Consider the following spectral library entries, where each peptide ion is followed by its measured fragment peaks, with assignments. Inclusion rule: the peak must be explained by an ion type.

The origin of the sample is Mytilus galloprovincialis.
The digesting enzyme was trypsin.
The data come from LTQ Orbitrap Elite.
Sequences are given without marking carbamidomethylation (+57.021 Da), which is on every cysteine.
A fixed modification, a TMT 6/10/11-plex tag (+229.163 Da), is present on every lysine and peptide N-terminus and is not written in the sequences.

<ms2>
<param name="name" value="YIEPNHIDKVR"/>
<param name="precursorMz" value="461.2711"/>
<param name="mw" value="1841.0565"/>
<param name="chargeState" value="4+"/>
<data>
  <p mz="102.054" intensity="31" annotation="E immonium"/>
  <p mz="110.071" intensity="75" annotation="H immonium"/>
  <p mz="136.076" intensity="15" annotation="Y immonium"/>
  <p mz="175.119" intensity="23" annotation="y1"/>
  <p mz="212.103" intensity="6" annotation="int PN"/>
  <p mz="230.170" intensity="89" annotation="intact tag"/>
  <p mz="252.110" intensity="6" annotation="int NH"/>
  <p mz="365.239" intensity="31" annotation="a1"/>
  <p mz="393.234" intensity="100" annotation="b1"/>
  <p mz="473.290" intensity="8" annotation="int DK"/>
  <p mz="478.323" intensity="26" annotation="a2"/>
  <p mz="498.812" intensity="5" annotation="y6^2"/>
  <p mz="506.317" intensity="79" annotation="b2"/>
  <p mz="586.378" intensity="5" annotation="int IDK"/>
  <p mz="607.365" intensity="17" annotation="a3"/>
  <p mz="614.419" intensity="5" annotation="y3-17"/>
  <p mz="631.446" intensity="5" annotation="y3"/>
  <p mz="635.361" intensity="75" annotation="b3"/>
  <p mz="685.444" intensity="4" annotation="int IDKV"/>
  <p mz="729.445" intensity="12" annotation="y4-17"/>
  <p mz="746.473" intensity="14" annotation="y4"/>
  <p mz="818.460" intensity="9" annotation="a5"/>
  <p mz="828.444" intensity="4" annotation="b5-18"/>
  <p mz="846.457" intensity="22" annotation="b5"/>
  <p mz="859.553" intensity="19" annotation="y5"/>
</data>
</ms2>
Probability: 0.99